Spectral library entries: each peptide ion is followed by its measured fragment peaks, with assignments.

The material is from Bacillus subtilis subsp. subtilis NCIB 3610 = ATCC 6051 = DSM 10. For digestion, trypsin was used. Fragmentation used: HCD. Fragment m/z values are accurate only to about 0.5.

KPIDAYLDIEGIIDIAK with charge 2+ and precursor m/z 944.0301
218.16 96 y2
226.18 55 b2
227.08 50
229.08 52
233.24 45
235.13 44
242.12 45
243.15 50
244.12 45
257.14 46
258.13 48
261.24 43
284.20 43
299.23 73
321.22 45
326.15 84
327.17 67
328.16 52
331.14 63 y3
339.15 58 b3
342.06 69
357.18 58
365.17 48
370.19 52
375.16 63
397.18 72
405.20 43
441.24 43
442.20 43
446.22 83 y4
455.19 44
474.18 53
480.15 73
485.79 59
512.20 64
528.10 45
559.24 67 y5
560.13 47
580.12 45
608.25 56
614.05 50
625.21 75
629.94 48
635.23 44
643.17 92
655.29 54
688.15 53
696.32 43
699.22 43
729.17 47
748.27 44
767.25 48
806.31 74
859.24 71
879.31 53
880.43 79
916.23 44
917.42 64
935.38 100
936.11 63
938.16 47
1049.45 80
1087.62 77
1120.51 48
Probability correct: 0.99